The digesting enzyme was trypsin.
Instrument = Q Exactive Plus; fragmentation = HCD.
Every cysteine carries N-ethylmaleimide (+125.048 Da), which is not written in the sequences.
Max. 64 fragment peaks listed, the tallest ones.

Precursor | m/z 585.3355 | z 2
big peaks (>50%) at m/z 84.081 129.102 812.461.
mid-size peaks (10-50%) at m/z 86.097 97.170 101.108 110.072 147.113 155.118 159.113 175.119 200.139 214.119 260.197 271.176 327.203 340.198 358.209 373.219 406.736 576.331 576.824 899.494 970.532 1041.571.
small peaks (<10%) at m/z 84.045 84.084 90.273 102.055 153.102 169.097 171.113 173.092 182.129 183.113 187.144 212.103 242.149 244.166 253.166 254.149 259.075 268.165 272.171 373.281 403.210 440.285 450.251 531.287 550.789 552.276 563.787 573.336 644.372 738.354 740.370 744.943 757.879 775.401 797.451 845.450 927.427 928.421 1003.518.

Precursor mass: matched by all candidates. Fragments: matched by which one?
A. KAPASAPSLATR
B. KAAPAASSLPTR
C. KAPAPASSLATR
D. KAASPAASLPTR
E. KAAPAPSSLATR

D, i.e. KAASPAASLPTR.

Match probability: 99%
Annotated peaks: K-NH3 immonium 84.081, L/I immonium 86.097, a1 101.108, internal-PA 169.097, y1 175.119, b2-H2O 182.129, b2-NH3 183.113, b2 200.139, b3-H2O 253.166, b3-NH3 254.149, b3 271.176, b4-H2O 340.198, b4 358.209, y3 373.219, y8++ 406.736, y9++ 450.251, y5 573.336, prec-H2O++ 576.331, prec-NH3++ 576.824, y6 644.372, b9 797.451, y8 812.461, y9 899.494, y10 970.532, y11 1041.571